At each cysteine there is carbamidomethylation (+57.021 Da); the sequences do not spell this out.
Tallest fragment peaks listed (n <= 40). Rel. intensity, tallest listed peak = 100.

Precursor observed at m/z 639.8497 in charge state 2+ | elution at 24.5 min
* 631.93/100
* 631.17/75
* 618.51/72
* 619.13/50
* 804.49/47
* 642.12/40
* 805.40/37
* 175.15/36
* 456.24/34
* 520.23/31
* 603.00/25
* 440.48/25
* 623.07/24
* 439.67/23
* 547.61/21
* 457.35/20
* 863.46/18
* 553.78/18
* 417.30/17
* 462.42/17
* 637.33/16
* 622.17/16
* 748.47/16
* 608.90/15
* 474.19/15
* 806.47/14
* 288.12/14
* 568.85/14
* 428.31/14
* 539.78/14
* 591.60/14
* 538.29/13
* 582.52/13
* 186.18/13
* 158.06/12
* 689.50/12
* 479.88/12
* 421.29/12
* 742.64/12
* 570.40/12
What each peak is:
175.15 → y1 +R
456.24 → y4 +PIA
642.12 → y6 +SV
439.67 → y8++ +HV
547.61 → y11++ +TGG
186.18 → b2 +GQ
637.33 → b7
520.23 → b6-H2O
158.06 → a2 or y1-NH3
538.29 → b6 or y5-NH3
631.17 → precursor-H2O++
Assignment: GQTGGHVSVPIAR (confidence 99%)
Calculated monoisotopic mass: 1277.6840 Da | Intensity explained: 31% | Cleavages seen: 5 of 12 | Precursor neutral mass: 1277.685 Da

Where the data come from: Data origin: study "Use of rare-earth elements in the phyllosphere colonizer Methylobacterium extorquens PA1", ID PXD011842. This one is from Methylorubrum extorquens PA1. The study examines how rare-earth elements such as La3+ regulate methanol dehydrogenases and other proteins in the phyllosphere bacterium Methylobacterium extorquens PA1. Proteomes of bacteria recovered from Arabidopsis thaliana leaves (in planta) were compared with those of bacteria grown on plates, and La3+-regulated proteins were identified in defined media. Sample details: strain: PA1; material: bacterial cells. Proteolysis: trypsin. Fragmentation: HCD; instrument: Orbitrap Fusion. Low-resolution MS/MS; allow 0.5 m/z on fragment masses.